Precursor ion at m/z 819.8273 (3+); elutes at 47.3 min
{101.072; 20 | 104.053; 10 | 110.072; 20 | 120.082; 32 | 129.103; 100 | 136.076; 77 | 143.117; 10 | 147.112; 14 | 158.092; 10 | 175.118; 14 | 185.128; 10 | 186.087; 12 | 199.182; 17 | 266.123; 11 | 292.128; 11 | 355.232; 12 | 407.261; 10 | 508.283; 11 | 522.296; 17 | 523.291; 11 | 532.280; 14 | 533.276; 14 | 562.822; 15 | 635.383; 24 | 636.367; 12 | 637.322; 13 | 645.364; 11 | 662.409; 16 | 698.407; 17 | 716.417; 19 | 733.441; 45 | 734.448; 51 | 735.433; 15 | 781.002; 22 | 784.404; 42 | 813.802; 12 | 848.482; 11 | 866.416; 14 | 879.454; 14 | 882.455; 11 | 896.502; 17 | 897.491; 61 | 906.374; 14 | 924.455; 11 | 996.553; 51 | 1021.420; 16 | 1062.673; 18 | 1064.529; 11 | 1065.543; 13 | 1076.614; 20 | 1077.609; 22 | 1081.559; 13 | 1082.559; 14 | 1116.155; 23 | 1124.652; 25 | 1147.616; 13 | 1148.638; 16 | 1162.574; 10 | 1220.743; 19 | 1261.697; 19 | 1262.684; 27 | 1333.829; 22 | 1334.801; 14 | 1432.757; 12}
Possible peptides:
* ILQLLRLPDGTIKVLFEGLYR, almost certain
PTMs: none; Molecular formula: C116H193N29O29; Monoisotopic mass: 2456.4519 Da; Precursor mass error: +3.3 ppm; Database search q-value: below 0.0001; Species: Nitratidesulfovibrio vulgaris; Measured neutral mass: 2456.460 Da; Order not shown by the fragments: L4-D9, G10-T11, G18-Y20
Peak assignments: 101.07 is Q immonium; 120.08 is F immonium; 136.08 is Y immonium; 158.09 is y_1-NH3; 175.12 is y_1; 199.18 is a_2; 355.23 is b_3; 508.28 is y_4; 562.82 is y_9 2+; 637.32 is y_5; 698.41 is y_12 2+; 781.00 is b_14 2+; 784.40 is y_6; 897.49 is y_7; 996.55 is y_8; 1062.67 is b_9; 1116.16 is y_19 2+; 1124.65 is y_9; 1220.74 is b_11; 1333.83 is b_12
Probable co-eluting peptide: QHLLGLAYQGLNADNLVIDFIK/3 at m/z 819.12, with 147.11 is y_1; 522.30 is y_4; 635.38 is y_5; 733.44 is b_7; 734.45 is y_6; 896.50 is b_8

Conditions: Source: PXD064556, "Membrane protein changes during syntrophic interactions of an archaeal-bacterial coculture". The study's record names Nitratidesulfovibrio vulgaris str. Hildenborough and Methanococcus maripaludis S2. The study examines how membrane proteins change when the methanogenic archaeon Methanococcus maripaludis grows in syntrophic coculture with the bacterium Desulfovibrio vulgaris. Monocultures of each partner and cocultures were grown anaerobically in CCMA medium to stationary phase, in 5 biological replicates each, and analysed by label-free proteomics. Sample conditions: material: whole cells; medium: CCMA medium, anaerobic, 37 °C; time: stationary phase. Digest: trypsin. MS/MS on Orbitrap Exploris 480, fragmentation by HCD.